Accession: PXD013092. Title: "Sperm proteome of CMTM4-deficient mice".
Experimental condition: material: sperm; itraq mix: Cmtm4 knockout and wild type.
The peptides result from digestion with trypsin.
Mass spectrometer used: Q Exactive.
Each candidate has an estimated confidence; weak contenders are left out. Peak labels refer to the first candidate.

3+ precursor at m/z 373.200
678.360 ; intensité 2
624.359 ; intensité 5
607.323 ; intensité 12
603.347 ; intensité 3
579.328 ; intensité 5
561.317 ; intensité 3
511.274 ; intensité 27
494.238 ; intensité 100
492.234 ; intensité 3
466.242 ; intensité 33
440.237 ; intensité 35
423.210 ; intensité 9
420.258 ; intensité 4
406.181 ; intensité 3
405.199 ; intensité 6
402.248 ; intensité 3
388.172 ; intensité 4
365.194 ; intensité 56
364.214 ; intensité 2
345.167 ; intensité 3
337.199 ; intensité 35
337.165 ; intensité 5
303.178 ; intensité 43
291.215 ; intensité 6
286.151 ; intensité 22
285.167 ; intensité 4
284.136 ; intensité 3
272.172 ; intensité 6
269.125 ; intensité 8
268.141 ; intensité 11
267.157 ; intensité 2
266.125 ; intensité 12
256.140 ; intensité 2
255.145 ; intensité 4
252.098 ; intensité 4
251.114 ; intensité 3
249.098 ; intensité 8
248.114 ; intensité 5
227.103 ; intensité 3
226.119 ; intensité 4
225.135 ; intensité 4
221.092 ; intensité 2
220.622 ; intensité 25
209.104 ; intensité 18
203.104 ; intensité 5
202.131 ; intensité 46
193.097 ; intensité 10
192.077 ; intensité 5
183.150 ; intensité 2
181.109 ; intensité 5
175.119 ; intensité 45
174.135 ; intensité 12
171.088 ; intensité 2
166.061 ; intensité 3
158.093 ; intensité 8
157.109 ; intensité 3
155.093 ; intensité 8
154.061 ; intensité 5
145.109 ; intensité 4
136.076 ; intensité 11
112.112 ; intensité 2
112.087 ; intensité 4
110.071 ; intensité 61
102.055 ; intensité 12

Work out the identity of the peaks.
175.12: y1
303.18: y2
440.24: y3
220.62: y3²⁺
511.27: y4
256.14: y4²⁺
624.36: y5
202.13: b1
365.19: b2
494.24: b3
607.32: b4
678.36: b5
157.11: y1-H2O
158.09: y1-NH3
285.17: y2-H2O
286.15: y2-NH3
423.21: y3-NH3
174.14: a1
337.20: a2
466.24: a3
579.33: a4
181.11: internal AH-CO
209.10: internal AH
266.13: internal HQ
337.17: internal AHQ
102.06: immonium E
110.07: immonium H
112.09: immonium R-NH3
136.08: immonium Y
145.11: intact tag

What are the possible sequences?
[iTRAQ4plex]-GYELAHQR
ID confidence: 0.99

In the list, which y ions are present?
y1, y2, y3, y4 and y5.

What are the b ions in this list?
b1, b2, b3, b4 and b5.